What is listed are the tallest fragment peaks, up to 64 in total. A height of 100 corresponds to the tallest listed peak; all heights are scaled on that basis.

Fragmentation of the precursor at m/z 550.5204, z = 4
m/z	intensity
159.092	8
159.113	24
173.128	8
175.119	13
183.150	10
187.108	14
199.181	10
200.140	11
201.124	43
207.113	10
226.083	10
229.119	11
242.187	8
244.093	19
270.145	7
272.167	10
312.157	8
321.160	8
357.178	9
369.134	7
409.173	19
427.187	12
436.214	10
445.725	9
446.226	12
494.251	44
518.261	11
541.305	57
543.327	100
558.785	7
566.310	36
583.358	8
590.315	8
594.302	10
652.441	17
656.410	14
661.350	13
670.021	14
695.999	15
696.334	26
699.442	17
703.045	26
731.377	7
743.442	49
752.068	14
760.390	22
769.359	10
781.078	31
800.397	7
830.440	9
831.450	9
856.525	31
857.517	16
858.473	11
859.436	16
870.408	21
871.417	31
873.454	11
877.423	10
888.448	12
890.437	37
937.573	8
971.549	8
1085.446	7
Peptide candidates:
- LGC[Propionamide]HPQTGFADIQGHPFFR [70%]
- another sequence or form [30%]
Annotated peaks: y1 at 175.119; y7-NH3++ at 436.214; y9++ at 558.785; y4 at 566.310; y10++ at 594.302; y18+++ at 695.999; y18+++ 13C at 696.334; y6 at 760.390; y15++ at 859.436; y7-NH3 at 871.417; y7 at 888.448

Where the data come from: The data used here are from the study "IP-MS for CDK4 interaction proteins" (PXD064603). Sample: Homo sapiens. The sample: strain: HEK-293T; material: cells; genotype: Flag empty vector; treatment: anti-Flag immunoprecipitation; time: 48 h after transfection; extract: Flag M2-agarose pull-down, SDS-PAGE. The peptides result from digestion with trypsin. The mass spectrometer used was Orbitrap Fusion Lumos, with HCD as the fragmentation method.